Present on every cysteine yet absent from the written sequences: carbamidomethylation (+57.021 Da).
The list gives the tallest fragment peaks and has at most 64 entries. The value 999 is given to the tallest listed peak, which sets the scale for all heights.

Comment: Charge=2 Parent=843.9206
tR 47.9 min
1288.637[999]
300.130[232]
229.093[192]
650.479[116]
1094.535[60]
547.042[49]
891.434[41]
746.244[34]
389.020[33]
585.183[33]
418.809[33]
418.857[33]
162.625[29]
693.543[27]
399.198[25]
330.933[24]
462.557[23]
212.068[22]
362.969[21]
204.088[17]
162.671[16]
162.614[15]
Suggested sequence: NNAVPPPQTYVTEEK
Confidence: high
Formula: C74H115N19O26 | Monoisotopic mass: 1685.8261 Da | Precursor error: +0.3 ppm | Matched intensity: 74% | Backbone bonds with an ion: 4 of 14 | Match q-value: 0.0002 | Protein: UPF0690 protein C1orf52 homolog (c48h1orf52, A0A6P6M8W0) | Protein positions: 102-116 | Precursor neutral mass: 1685.827 Da | Order not shown by the fragments: P7-K15
Fragment assignments:
- 212.07: b2-NH3
- 229.09: b2
- 300.13: b3
- 399.20: b4
- 1094.54: y9
- 1288.64: y11

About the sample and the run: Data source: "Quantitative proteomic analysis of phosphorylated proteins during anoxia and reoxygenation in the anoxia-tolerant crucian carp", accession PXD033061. This sample is of Carassius carassius origin. The sample: material: brain; extract: phosphopeptides (TiO2 enrichment). The proteins were cleaved with trypsin. Instrument used: Q Exactive.